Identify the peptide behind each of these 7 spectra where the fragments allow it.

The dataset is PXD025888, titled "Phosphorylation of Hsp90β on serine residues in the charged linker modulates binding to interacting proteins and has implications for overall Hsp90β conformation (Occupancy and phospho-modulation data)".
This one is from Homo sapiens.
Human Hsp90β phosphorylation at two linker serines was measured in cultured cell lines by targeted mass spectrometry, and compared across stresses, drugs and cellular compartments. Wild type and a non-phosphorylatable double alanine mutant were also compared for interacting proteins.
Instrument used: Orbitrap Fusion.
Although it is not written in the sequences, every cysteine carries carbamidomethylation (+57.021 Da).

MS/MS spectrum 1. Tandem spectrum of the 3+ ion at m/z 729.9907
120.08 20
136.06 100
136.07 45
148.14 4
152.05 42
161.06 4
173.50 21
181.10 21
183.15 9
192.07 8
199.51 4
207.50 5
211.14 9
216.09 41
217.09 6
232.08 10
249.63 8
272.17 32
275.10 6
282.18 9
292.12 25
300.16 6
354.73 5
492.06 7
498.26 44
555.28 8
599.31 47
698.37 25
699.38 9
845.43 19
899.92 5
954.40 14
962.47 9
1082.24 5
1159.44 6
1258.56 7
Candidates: unknown

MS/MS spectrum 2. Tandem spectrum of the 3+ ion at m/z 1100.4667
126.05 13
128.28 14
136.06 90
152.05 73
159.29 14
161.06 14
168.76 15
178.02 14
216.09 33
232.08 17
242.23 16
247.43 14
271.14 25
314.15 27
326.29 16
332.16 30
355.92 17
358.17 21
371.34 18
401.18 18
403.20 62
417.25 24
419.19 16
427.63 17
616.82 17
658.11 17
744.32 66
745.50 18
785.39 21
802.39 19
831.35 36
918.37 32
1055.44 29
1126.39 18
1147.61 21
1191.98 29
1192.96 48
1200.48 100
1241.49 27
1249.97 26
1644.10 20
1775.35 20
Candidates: none found

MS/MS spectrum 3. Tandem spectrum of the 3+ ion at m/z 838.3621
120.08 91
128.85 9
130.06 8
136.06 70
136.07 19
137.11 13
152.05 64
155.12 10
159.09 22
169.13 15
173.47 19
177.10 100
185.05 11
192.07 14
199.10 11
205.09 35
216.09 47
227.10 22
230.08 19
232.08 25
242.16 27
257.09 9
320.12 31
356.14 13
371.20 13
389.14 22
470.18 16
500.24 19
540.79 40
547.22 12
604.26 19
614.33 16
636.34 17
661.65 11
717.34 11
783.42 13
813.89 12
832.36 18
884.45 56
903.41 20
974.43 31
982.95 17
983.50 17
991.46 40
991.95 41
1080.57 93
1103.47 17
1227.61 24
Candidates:
#1 GFDNPEENS[+79.9663]SEFPVTFK[+8.0142]EESK[+8.0142] | favoured, 65%
#2 GFDNPEENSS[+79.9663]EFPVTFK[+8.0142]EESK[+8.0142] | outside chance, 35%
The fragments leave the site open.
Assignments, taking the likeliest candidate: y1 +K[+8.0142] (155.12) | y2 +S (242.16) | y3 +E (371.20) | y4 +E (500.24) | y5 +K[+8.0142] (636.34) | y6 +F (783.42) | y7 +T (884.45) | y8 +V (983.50) | y9 +P (1080.57) | y9++ (540.79) | y10++ +F (614.33) | b2 +GF (205.09) | b3 +D (320.12) | y1-H2O (137.11) | y14-H3PO4++ (813.89) | y17-H3PO4++ (991.46) | a2 (177.10) | p-H2O+++ (832.36) | int(PE-CO) (199.10) | int(PE) (227.10) | int(DN) (230.08) | int(PEE) (356.14) | int(NPEE) (470.18) | F immonium (120.08) | y17-H3PO4++ isotope (991.95)

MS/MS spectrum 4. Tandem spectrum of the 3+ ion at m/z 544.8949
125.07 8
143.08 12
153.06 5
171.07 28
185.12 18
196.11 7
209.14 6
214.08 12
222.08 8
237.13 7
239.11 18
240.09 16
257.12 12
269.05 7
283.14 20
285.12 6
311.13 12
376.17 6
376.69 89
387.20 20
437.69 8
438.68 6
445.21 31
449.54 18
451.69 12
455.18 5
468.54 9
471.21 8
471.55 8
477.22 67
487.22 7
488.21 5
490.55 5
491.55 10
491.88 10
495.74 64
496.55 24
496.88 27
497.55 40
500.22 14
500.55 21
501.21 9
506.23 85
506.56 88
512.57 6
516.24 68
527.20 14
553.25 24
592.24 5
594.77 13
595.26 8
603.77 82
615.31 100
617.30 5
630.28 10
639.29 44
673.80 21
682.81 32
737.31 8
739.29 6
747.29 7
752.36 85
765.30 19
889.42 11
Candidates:
#1 S[+79.9663]TSATDTHHVEMAR[+10.0083] | favoured, 80%
#2 ST[+79.9663]SATDTHHVEMAR[+10.0083] | outside chance, 15%
The fragments leave the site open.
Assignments, taking the likeliest candidate: y1 +R[+10.0083] (185.12) | y3 +MA (387.20) | y4 +E (516.24) | y5 +V (615.31) | y6 +H (752.36) | y6++ (376.69) | y7 +H (889.42) | y7++ (445.21) | y8++ +T (495.74) | y9++ +D (553.25) | y10++ +T (603.77) | y11++ +A (639.29) | y12++ +S (682.81) | b2 +S[+79.9663]T (269.05) | y8-NH3++ (487.22) | y10-H2O++ (594.77) | y10-NH3++ (595.26) | y11-H2O++ (630.28) | y12-H2O++ (673.80) | b2-H3PO4 (171.07) | int(HV-CO) (209.14) | int(HV) (237.13) | int(TH) (239.11) | int(THH) (376.17) | int(TDTH) (455.18)

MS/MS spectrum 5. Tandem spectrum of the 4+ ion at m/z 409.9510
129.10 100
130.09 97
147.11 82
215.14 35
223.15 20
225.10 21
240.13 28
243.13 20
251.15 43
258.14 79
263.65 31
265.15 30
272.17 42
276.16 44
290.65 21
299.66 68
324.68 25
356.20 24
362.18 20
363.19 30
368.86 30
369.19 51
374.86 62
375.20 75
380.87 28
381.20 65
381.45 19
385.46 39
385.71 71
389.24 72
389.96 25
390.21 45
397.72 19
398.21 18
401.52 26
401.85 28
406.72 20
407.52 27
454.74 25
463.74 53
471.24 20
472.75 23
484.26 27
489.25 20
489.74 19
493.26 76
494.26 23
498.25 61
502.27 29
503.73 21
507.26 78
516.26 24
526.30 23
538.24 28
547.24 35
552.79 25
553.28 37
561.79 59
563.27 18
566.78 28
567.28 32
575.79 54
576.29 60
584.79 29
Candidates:
#1 ESRRS[+79.9663]LTNSHLEK | favoured, 70%
#2 ES[+79.9663]RRSLTNSHLEK | outside chance, 30%
The fragments leave the site open.
Assignments, taking the likeliest candidate: y1 +K (147.11) | y2 +E (276.16) | y3 +L (389.24) | y4 +H (526.30) | y4++ (263.65) | b4++ (265.15) | y1-H2O (129.10) | y1-NH3 (130.09) | y2-H2O (258.14) | b5-H3PO4++ (299.66) | b6-H3PO4++ (356.20) | b7-H3PO4++ (406.72) | b8-H3PO4++ (463.74) | b8-H2O++ (503.73) | b9-H3PO4++ (507.26) | b9-H2O++ (547.24) | b10-H3PO4++ (575.79) | p-H3PO4++++ (385.46) | int(RS[+79.9663]LT) (538.24) | p-H3PO4++++ isotope (385.71) | b10-H3PO4++ isotope (576.29)

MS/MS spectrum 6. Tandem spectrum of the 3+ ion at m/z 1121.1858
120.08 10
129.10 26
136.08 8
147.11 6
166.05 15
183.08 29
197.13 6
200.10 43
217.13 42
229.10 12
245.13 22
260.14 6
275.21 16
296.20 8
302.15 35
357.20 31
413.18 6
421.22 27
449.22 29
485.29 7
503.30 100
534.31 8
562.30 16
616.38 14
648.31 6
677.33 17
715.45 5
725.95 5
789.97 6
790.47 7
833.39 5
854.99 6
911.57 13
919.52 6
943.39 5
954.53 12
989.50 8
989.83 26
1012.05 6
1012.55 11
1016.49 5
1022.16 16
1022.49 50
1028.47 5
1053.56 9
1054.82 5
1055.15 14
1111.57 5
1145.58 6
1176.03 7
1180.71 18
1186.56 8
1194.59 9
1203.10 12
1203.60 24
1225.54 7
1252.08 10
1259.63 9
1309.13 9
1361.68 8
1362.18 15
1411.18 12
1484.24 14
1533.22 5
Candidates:
#1 AQPFGFIDS[+79.9663]DT[+79.9663]DAEEERIPATPVVIPMKK | secure, 99%
Assignments: y1 +K (147.11) | y2 +K (275.21) | y4 +PM (503.30) | y5 +I (616.38) | y6 +V (715.45) | y8 +PV (911.57) | y11 +PAT (1180.71) | y14++ +ERI (789.97) | y17++ +AEE (954.53) | y18++ +D (1012.05) | y27+++ (1054.82) | b2 +AQ (200.10) | b6 (648.31) | y1-H2O (129.10) | y4-H2O (485.29) | y19-H3PO4++ (1053.56) | y21-H3PO4++ (1194.59) | y22-H3PO4++ (1252.08) | b2-NH3 (183.08) | b22-H3PO4++ (1225.54) | int(PVV) (296.20) | int(PFG) (302.15) | int(PMK) (357.20) | int(PFGF) (449.22) | int(PFGFI) (562.30) | int(PFGFID) (677.33) | F immonium (120.08) | y14++ isotope (790.47) | y18++ isotope (1012.55) | y27+++ isotope (1055.15)

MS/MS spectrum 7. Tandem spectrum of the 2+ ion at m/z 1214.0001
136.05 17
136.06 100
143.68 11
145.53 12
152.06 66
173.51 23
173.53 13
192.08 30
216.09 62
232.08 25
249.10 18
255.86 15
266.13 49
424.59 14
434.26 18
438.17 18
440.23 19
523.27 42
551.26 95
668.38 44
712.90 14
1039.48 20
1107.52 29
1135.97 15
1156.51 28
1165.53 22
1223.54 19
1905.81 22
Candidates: not identified